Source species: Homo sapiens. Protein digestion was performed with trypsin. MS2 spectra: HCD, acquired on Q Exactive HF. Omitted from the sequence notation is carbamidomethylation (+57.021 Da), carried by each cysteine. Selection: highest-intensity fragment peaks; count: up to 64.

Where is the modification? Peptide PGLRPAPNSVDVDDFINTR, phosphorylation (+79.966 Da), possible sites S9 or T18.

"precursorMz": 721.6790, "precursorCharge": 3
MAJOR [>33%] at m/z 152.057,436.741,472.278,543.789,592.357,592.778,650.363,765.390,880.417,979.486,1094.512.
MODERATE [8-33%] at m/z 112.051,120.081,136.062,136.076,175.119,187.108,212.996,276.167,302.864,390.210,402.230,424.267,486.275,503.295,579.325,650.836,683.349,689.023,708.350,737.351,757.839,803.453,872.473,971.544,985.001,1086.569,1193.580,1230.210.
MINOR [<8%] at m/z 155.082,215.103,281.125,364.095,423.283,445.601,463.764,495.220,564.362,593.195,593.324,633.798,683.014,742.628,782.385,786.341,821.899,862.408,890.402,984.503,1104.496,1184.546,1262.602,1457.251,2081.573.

y6 at 765.390, y7 at 880.417 and y9 at 1094.512: consistent with S9, not with T18. The site turns out to be S9: PGLRPAPNS[Phospho]VDVDDFINTR.

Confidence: very strong
Fragment matches:
175.119  y1
276.167  y2
390.210  y3
503.295  y4
650.363  y5
765.390  y6
880.417  y7
979.486  y8
1094.512  y9
1193.580  y10
786.341  y13²⁺
155.082  b2
424.267  b4
592.357  b6
803.453  b8
402.230  b8²⁺
1184.546  b11
592.778  b11²⁺
862.408  y7-H2O
1262.602  y11-H3PO4
737.351  y13-H3PO4²⁺
984.503  y18-H3PO4²⁺
872.473  b9-H3PO4
436.741  b9-H3PO4²⁺
971.544  b10-H3PO4
1086.569  b11-H3PO4
543.789  b11-H3PO4²⁺
593.324  b12-H3PO4²⁺
633.798  b12-NH3²⁺
650.836  b13-H3PO4²⁺
708.350  b14-H3PO4²⁺
564.362  a6
689.023  precursor-H3PO4³⁺
187.108  internal VD-CO
215.103  internal VD
593.195  internal PNS[Phospho]VD
120.081  Imm-F
985.001  y18-H3PO4²⁺+i